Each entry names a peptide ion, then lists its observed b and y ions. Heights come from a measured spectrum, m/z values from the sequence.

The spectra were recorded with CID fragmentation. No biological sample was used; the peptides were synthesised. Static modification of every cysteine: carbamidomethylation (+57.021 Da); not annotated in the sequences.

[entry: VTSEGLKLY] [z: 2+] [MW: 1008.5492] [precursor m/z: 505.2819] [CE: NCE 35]
mz | Abundance | assignment
182.0812 | 32 | y1
201.1234 | 29 | b2
295.1652 | 23 | y2
405.2238 | 18 | y7²⁺
414.7449 | 9 | b8²⁺
417.1980 | 9 | b4
423.2602 | 26 | y3
455.7477 | 10 | y8²⁺
474.2195 | 7 | b5
536.3442 | 8 | y4
587.3035 | 16 | b6
593.3657 | 36 | y5
715.3985 | 25 | b7
722.4083 | 11 | y6
809.4404 | 100 | y7
828.4825 | 63 | b8
910.4880 | 9 | y8

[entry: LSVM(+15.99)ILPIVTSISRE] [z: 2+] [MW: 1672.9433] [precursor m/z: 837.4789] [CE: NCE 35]
mz | Abundance | assignment
391.1936 | 6 | y3
447.2272 | 4 | b4
504.2776 | 2 | y4
557.8270 | 2 | y10²⁺
560.3112 | 10 | b5
591.3097 | 6 | y5
673.3953 | 13 | b6
687.8867 | 2 | y12²⁺
692.3574 | 11 | y6
737.4209 | 5 | y13²⁺
763.9524 | 8 | b14²⁺
770.4481 | 1 | b7
780.9369 | 1 | y14²⁺
791.4258 | 12 | y7
883.5322 | 4 | b8
904.5098 | 2 | y8
982.6005 | 4 | b9
1001.5626 | 100 | y9
1083.6482 | 2 | b10
1114.6466 | 27 | y10
1227.7307 | 7 | y11
1283.7643 | 4 | b12
1374.7661 | 2 | y12

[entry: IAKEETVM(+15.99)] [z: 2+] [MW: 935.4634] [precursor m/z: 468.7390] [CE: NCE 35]
mz | Abundance | assignment
166.0532 | 71 | y1
185.1284 | 24 | b2
265.1216 | 17 | y2
313.2234 | 6 | b3
366.1693 | 18 | y3
376.6784 | 2 | y6²⁺
386.2160 | 5 | b7²⁺
412.1969 | 2 | y7²⁺
442.2660 | 32 | b4
495.2119 | 4 | y4
571.3086 | 23 | b5
624.2545 | 11 | y5
672.3563 | 17 | b6
752.3495 | 85 | y6
771.4247 | 100 | b7
823.3866 | 29 | y7

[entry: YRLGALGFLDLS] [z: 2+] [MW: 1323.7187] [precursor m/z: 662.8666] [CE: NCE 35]
mz | Abundance | assignment
219.1339 | 2 | y2
320.1717 | 2 | b2
334.1609 | 3 | y3
433.2558 | 4 | b3
439.7478 | 7 | b8²⁺
447.2449 | 5 | y4
490.2773 | 3 | b4
496.2898 | 7 | b9²⁺
553.8033 | 53 | b10²⁺
561.3143 | 6 | b5
581.3350 | 45 | y11²⁺
594.3134 | 6 | y5
610.3453 | 100 | b11²⁺
651.3348 | 2 | y6
674.3984 | 16 | b6
731.4199 | 6 | b7
764.4189 | 5 | y7
878.4883 | 19 | b8
892.4775 | 3 | y9
991.5724 | 23 | b9
1005.5615 | 6 | y10
1106.5994 | 34 | b10

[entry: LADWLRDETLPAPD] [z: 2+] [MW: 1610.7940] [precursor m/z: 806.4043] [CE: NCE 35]
mz | Abundance | assignment
231.0975 | 9 | y2
302.1347 | 1 | y3
399.1874 | 36 | y4
512.2715 | 6 | y5
599.3188 | 2 | b5
607.3142 | 2 | b10²⁺
613.3192 | 1 | y6
655.8406 | 2 | b11²⁺
656.8303 | 3 | y11²⁺
691.3591 | 9 | b12²⁺
714.3437 | 1 | y12²⁺
739.8856 | 3 | b13²⁺
742.3618 | 2 | y7
749.8622 | 5 | y13²⁺
755.4199 | 4 | b6
857.3887 | 1 | y8
870.4468 | 1 | b7
999.4894 | 3 | b8
1013.4898 | 4 | y9
1100.5371 | 9 | b9
1126.5739 | 2 | y10
1213.6212 | 100 | b10
1381.7111 | 29 | b12

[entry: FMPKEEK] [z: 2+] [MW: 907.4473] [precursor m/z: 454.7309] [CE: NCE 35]
mz | Abundance | assignment
147.1128 | 2 | y1
276.1554 | 10 | y2
279.1162 | 13 | b2
315.6765 | 14 | y5²⁺
376.1689 | 1 | b3
381.6782 | 4 | b6²⁺
405.1980 | 2 | y3
533.2930 | 2 | y4
630.3457 | 100 | y5
633.3065 | 16 | b5
761.3862 | 2 | y6
762.3491 | 3 | b6

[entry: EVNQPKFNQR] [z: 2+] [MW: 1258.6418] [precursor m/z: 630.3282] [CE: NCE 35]
mz | Abundance | assignment
303.1775 | 3 | y2
343.1612 | 3 | b3
395.2219 | 6 | y6²⁺
417.2205 | 15 | y3
471.2198 | 5 | b4
516.2727 | 32 | y8²⁺
564.2889 | 21 | y4
565.8069 | 18 | y9²⁺
692.3839 | 8 | y5
789.4366 | 100 | y6
843.4359 | 2 | b7
917.4952 | 6 | y7
1031.5381 | 5 | y8

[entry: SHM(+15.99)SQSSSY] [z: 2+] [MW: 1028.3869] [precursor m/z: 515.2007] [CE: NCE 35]
mz | Abundance | assignment
182.0812 | 82 | y1
225.0982 | 9 | b2
269.1132 | 100 | y2
356.1452 | 32 | y3
372.1336 | 9 | b3
424.6638 | 77 | b8²⁺
443.1772 | 45 | y4
459.1656 | 68 | b4
571.2358 | 9 | y5
587.2242 | 59 | b5
674.2562 | 59 | b6
761.2883 | 73 | b7
848.3203 | 100 | b8

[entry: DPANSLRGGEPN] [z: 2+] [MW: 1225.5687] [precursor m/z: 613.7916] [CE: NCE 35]
mz | Abundance | assignment
213.0870 | 10 | b2
230.1135 | 47 | y2
284.1241 | 7 | b3
315.1537 | 3 | y6²⁺
359.1561 | 5 | y3
398.1670 | 6 | b4
416.1776 | 1 | y4
472.2332 | 2 | y9²⁺
473.1991 | 7 | y5
485.1991 | 9 | b5
499.2385 | 10 | b10²⁺
507.7518 | 6 | y10²⁺
547.7649 | 30 | b11²⁺
556.2782 | 12 | y11²⁺
598.2831 | 7 | b6
629.3002 | 10 | y6
742.3842 | 6 | y7
754.3842 | 13 | b7
811.4057 | 6 | b8
829.4163 | 10 | y8
868.4272 | 9 | b9
943.4592 | 12 | y9
997.4697 | 100 | b10
1014.4963 | 3 | y10

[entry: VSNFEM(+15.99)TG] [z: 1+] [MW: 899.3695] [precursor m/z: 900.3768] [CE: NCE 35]
mz | Abundance | assignment
324.1224 | 11 | y3
448.2191 | 9 | b4
453.1650 | 10 | y4
577.2617 | 32 | b5
600.2334 | 22 | y5
714.2763 | 29 | y6
724.2971 | 82 | b6
801.3083 | 9 | y7
825.3447 | 100 | b7

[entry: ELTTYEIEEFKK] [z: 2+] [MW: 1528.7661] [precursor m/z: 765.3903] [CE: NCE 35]
mz | Abundance | assignment
243.1339 | 5 | b2
275.2078 | 4 | y2
344.1816 | 3 | b3
422.2762 | 15 | y3
445.2293 | 1 | b4
543.2793 | 12 | y8²⁺
551.3188 | 23 | y4
593.8032 | 18 | y9²⁺
608.2926 | 4 | b5
644.3270 | 100 | y10²⁺
680.3614 | 36 | y5
692.3376 | 2 | b11²⁺
700.8690 | 28 | y11²⁺
737.3352 | 7 | b6
793.4454 | 43 | y6
850.4193 | 4 | b7
922.4880 | 71 | y7
979.4619 | 3 | b8
1085.5514 | 57 | y8
1108.5045 | 6 | b9
1186.5990 | 39 | y9
1255.5729 | 5 | b10
1287.6467 | 30 | y10
1383.6678 | 4 | b11